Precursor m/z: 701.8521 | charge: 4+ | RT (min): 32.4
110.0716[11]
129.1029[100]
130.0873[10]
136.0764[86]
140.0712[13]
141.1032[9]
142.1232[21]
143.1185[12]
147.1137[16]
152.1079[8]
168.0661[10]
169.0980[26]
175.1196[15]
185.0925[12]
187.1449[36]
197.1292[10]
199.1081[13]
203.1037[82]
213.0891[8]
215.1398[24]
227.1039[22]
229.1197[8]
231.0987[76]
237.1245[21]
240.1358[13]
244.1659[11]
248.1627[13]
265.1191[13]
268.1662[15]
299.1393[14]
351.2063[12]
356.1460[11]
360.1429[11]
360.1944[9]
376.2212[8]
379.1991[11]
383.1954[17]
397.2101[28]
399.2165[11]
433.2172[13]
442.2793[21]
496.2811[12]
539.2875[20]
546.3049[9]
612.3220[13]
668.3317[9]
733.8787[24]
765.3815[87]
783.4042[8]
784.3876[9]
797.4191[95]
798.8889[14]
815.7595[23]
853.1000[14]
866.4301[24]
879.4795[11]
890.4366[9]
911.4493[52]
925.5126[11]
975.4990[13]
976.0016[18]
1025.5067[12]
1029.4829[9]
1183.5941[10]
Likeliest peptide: TEEPAVEVKPEEPSVEEKPEEPAVR
Probability correct: 90%
Lower-ranked matches: -
Modifications: none; Calculated mass: 2803.3763 Da; Mass error: +1.0 ppm; Bond coverage: 11 of 24; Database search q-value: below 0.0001; Observed mass: 2803.379 Da
Fragment annotation: {"797.4191": "y7", "203.1037": "a2", "231.0987": "b2", "911.4493": "y16++", "397.2101": "int EPAV", "733.8787": "y13++", "815.7595": "y22+++", "442.2793": "y4", "976.0016": "y17++ M+1", "175.1196": "y1", "268.1662": "int PAV", "975.4990": "y17++", "496.2811": "int PAVEV", "360.1429": "b3", "356.1460": "int EEP", "925.5126": "y8", "399.2165": "y7++", "1183.5941": "y10", "213.0891": "b2-H2O", "783.4042": "y21+++"}

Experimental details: Digestion protease: trypsin. Fragmentation: HCD.